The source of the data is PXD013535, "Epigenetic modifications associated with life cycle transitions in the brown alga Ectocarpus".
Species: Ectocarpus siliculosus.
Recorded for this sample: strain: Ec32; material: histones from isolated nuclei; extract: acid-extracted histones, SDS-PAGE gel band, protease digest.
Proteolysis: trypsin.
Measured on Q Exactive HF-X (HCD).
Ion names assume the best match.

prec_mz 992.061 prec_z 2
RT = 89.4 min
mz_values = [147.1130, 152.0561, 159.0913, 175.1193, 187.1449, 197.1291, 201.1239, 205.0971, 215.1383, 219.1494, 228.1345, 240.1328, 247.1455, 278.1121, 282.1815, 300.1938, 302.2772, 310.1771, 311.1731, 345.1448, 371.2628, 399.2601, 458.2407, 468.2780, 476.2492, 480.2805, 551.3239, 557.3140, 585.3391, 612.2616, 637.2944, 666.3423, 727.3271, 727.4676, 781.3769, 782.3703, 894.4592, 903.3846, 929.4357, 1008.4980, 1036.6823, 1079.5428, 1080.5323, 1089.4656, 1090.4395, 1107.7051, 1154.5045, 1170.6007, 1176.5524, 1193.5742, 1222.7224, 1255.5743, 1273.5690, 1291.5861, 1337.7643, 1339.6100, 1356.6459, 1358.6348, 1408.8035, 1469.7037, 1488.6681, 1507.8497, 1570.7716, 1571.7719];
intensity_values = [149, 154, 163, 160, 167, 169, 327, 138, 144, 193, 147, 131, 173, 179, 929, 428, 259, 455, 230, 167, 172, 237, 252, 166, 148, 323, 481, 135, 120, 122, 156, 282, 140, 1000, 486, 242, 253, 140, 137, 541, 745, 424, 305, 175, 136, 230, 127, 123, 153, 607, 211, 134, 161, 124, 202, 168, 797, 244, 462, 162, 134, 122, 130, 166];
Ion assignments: 147.1130 is y1 +K; 727.4676 is y7; 1036.6823 is y10 +PVI; 1107.7051 is y11 +A; 1222.7224 is y12 +D; 1337.7643 is y13 +D; 1408.8035 is y14 +A; 1507.8497 is y15 +V; 247.1455 is b2 +FV; 476.2492 is b5 +AGT; 458.2407 is b5-H2O; 557.3140 is b6-H2O; 929.4357 is b10-H2O; 219.1494 is a2; 228.1345 is int VAG; 468.2780 is int PISAV
Plausible peptides: {"FVAGTVADDAPVIPISAVLK": "90%"}
Modifications: none | Elemental formula: C92H151N21O27 | Calculated mass: 1982.1088 Da | Explained intensity: 27% | Cleavages seen: 9 of 19 | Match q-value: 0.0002 | From protein: protein-synthesizing GTPase (EIF2S3, D8LMY1) | Position in protein: 186-205 | Organism: Ectocarpus siliculosus | Neutral mass: 1982.107 Da | Order not shown by the fragments: F1-V2, A3-T5, P11-I13, P14-L19